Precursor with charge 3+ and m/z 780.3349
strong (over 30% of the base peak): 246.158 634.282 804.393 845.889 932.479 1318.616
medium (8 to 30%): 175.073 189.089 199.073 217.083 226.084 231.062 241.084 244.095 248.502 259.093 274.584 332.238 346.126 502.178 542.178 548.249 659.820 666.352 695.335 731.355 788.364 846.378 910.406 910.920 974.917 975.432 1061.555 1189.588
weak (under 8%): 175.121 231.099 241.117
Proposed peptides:
#1 SSSEEEDDAAEQEKGIGSEDAR (high)
Formula: C90H143N27O46; Explained intensity: 80%; Backbone bonds with an ion: 13 of 21; Species: Homo sapiens; Neutral mass: 2337.983 Da; Order taken from the database: S3-E4, D8-A9, Q12-E13, G15-I16, G17-D20
Fragment annotation: 175.121: y1 | 246.158: y2 | 634.282: y6 | 804.393: y8 | 932.479: y9 | 1189.588: y11 | 1318.616: y12 | 659.820: y12++ | 695.335: y13++ | 788.364: y15++ | 845.889: y16++ | 910.406: y17++ | 974.917: y18++ | 175.073: b2 | 244.095: b3-H2O | 502.178: b5-H2O | 189.089: internal SE-CO | 199.073: internal SE-H2O | 217.083: internal SE | 231.062: internal DD | 231.099: internal EE-CO | 241.084: internal EE-H2O | 259.093: internal EE | 346.126: internal SEE

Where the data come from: Origin (species): Homo sapiens. Precursor fragmentation: HCD.